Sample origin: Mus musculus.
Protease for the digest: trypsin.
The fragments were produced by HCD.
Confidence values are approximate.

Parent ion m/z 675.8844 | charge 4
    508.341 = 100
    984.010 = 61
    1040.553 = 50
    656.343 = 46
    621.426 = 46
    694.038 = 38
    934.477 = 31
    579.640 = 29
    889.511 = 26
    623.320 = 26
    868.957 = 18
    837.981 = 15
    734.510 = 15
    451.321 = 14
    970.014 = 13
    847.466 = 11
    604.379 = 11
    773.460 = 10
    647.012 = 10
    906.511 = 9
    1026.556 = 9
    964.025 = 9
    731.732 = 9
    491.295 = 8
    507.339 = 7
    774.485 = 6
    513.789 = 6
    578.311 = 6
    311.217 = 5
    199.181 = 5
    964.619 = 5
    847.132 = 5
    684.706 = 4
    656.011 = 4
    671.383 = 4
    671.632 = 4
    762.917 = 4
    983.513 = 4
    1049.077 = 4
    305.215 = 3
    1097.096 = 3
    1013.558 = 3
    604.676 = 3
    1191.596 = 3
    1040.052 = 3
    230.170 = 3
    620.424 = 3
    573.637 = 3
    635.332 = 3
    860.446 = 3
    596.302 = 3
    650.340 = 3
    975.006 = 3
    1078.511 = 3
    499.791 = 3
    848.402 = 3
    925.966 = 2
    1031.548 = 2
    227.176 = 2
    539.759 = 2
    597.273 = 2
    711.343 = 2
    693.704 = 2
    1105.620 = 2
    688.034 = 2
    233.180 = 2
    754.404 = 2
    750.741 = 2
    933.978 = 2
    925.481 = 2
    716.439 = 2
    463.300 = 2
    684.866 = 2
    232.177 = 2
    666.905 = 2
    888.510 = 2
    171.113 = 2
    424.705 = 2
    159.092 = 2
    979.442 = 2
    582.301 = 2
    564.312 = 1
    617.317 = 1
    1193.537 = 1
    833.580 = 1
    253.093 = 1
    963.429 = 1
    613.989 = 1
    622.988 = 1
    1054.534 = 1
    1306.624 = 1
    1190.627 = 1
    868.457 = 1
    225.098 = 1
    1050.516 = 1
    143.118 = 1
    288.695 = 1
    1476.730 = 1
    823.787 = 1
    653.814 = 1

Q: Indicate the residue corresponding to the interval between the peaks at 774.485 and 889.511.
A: The interval measures 115.026 and matches aspartate (D), residue mass 115.027.

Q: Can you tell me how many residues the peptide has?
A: Length: 18 residues.

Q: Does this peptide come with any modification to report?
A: Yes - a TMTpro tag on the N-terminus and a TMTpro tag on K18.

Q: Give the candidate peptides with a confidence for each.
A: (+304.21)-WLAVDHENVRPDMVLLGK(+304.21) (prob. 99%)

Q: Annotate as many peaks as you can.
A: 143.118 = internal-AV-28, 159.092 = imm W, 171.113 = internal-AV, 199.181 = internal-LL-28, 225.098 = internal-DH-28, 227.176 = internal-LL, 253.093 = internal-DH, 305.215 = whole tag, 311.217 = y3^2, 451.321 = y1, 463.300 = a1, 491.295 = b1, 508.341 = y2, 513.789 = b6^2, 578.311 = b7^2, 579.640 = b12^3, 604.379 = b2, 604.676 = y13^3, 621.426 = y3, 623.320 = b13^3, 635.332 = b8^2, 656.343 = b14^3, 666.905 = y9^2, 671.383 = p-18^4, 671.632 = p-17^4, 684.866 = b9^2, 694.038 = b15^3, 716.439 = y10^2, 731.732 = b16^3, 734.510 = y4, 750.741 = b17^3, 754.404 = b10-17^2, 762.917 = b10^2, 773.460 = y11^2, 774.485 = b4, 833.580 = y5, 837.981 = y12^2, 860.446 = b12-17^2, 868.957 = b12^2, 889.511 = b5, 906.511 = y13^2, 925.966 = b13-17^2, 934.477 = b13^2, 964.025 = y14^2, 964.619 = y6, 975.006 = b14-18^2, 984.010 = b14^2, 1013.558 = y15^2, 1031.548 = b15-18^2, 1040.553 = b15^2, 1049.077 = y16^2, 1097.096 = b16^2, 1105.620 = y17^2

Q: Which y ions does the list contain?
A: y1, y2, y3, y4, y5, y6, y9, y10, y11, y12, y13, y14, y15, y16 and y17.

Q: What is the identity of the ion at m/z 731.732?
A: The peak at m/z 731.732 comes from b16^3, that is, the first 16 residues (WLAVDHENVRPDMVLL), charge 3+.

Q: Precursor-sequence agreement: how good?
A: The theoretical value, m/z 675.8842, yields a relative error of +0.2 ppm.